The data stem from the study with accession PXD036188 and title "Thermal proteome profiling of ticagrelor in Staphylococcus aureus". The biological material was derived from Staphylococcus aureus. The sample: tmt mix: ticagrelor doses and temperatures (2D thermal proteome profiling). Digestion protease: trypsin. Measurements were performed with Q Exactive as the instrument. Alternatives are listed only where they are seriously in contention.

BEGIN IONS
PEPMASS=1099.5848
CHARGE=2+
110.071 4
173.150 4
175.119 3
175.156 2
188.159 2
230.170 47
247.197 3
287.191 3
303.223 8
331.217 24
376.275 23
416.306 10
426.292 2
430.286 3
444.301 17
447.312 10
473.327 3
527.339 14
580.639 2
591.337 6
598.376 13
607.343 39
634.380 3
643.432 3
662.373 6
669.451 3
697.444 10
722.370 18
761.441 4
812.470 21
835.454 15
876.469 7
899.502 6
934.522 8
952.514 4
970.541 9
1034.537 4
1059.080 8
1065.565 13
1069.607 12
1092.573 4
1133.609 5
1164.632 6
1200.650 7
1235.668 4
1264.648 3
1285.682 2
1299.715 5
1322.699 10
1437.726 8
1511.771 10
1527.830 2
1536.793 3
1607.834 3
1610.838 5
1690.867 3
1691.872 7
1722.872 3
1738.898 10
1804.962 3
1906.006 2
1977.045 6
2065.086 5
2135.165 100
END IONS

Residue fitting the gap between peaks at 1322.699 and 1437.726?
The difference is 115.027, which corresponds to aspartate (D), residue mass 115.027.

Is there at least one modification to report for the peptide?
Yes; a TMT 6/10/11-plex tag on the N-terminus, oxidation on M3, carbamidomethylation on C14 and a TMT 6/10/11-plex tag on K16.

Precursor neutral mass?
Mass (neutral) 2197.155 Da, computed as (m/z − 1.00728) × 2.

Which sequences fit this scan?
(+229.16)-TLM(+15.99)AVDSAVMVIDC(+57.02)AK(+229.16)
Est. probability: 0.99
Competing matches: none in contention

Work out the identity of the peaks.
{"230.170": "tag ion", "303.223": "a1", "331.217": "b1", "376.275": "y1", "416.306": "a2", "426.292": "b2-18", "430.286": "y2-17", "444.301": "b2", "447.312": "y2", "527.339": "b3-64", "591.337": "b3", "598.376": "b4-64", "607.343": "y3", "634.380": "a4", "662.373": "b4", "697.444": "b5-64", "722.370": "y4", "761.441": "b5", "812.470": "b6-64", "835.454": "y5", "876.469": "b6", "899.502": "b7-64", "934.522": "y6", "970.541": "b8-64", "1034.537": "b8", "1065.565": "y7", "1069.607": "b9-64", "1133.609": "b9", "1164.632": "y8", "1200.650": "b10-64", "1235.668": "y9", "1264.648": "b10", "1299.715": "b11-64", "1322.699": "y10", "1437.726": "y11", "1527.830": "b13-64", "1536.793": "y12", "1607.834": "y13", "1690.867": "y14-64"}

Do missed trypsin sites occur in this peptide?
None were missed.